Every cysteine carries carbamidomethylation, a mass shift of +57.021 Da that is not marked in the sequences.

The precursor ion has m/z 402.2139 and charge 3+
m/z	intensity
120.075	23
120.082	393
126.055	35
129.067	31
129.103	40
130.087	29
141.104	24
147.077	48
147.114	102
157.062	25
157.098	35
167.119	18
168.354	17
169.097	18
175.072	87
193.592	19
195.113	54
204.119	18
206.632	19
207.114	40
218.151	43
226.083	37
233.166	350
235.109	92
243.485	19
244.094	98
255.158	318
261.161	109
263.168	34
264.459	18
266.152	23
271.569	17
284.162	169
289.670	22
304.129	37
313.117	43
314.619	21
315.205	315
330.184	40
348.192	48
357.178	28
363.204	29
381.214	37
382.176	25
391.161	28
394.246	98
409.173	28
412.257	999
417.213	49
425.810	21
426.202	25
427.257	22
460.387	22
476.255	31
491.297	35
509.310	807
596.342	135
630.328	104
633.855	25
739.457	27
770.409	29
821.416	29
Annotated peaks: 147.11 (y1 +K) | 218.15 (y2 +A) | 315.21 (y3 +P) | 412.26 (y4 +P) | 206.63 (y4^2) | 509.31 (y5 +P) | 255.16 (y5^2) | 596.34 (y6 +S) | 770.41 (y8 +SS) | 261.16 (b2 +LF) | 348.19 (b3 +S) | 129.10 (y1-H2O) | 130.09 (y1-NH3) | 394.25 (y4-H2O) | 289.67 (y6-H2O^2) | 330.18 (b3-H2O) | 417.21 (b4-H2O) | 233.17 (a2) | 141.10 (internal PA-CO) | 147.08 (internal SS-CO) | 157.06 (internal SS-H2O) | 167.12 (internal PP-CO) | 169.10 (internal PA) | 175.07 (internal SS) | 195.11 (internal PP) | 207.11 (internal FS-CO) | 235.11 (internal FS) | 266.15 (internal PPA) | 363.20 (internal PPPA) | 409.17 (internal FSSS) | 120.08 (imm. F)
First choice: LFSSSSSPPPAK
Confidence: very strong
Runners-up: none close
Formula: C54H85N13O18
Calculated monoisotopic mass: 1203.6136 Da
Mass error: +5.2 ppm
Intensity explained: 80%
Cleavages seen: 9 of 11
Protein: C-Jun-amino-terminal kinase-interacting protein 3 (MAPK8IP3, Q9UPT6)
Protein's organism: Homo sapiens

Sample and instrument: The origin of the sample is Homo sapiens. Proteolysis: trypsin. MS/MS fragmentation: HCD.